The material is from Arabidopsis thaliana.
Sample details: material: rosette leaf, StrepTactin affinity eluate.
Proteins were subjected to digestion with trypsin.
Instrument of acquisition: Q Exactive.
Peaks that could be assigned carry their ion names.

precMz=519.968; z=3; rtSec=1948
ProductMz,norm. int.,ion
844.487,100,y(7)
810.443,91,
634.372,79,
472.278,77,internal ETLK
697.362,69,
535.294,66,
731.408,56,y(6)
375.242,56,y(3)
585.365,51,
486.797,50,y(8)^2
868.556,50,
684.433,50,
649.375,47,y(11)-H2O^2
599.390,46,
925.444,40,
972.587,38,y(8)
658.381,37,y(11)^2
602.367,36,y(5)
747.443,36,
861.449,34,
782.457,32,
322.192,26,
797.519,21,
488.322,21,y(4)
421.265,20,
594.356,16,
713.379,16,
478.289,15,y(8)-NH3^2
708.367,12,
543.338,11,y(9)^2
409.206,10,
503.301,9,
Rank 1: ELETLKLENLSLR, high, 99%
Calculated monoisotopic mass: 1556.8774 Da
Intensity explained: 41%
Observed mass: 1556.882 Da
Stretches of unproven order: E1-L2, E3-T4, S11-R13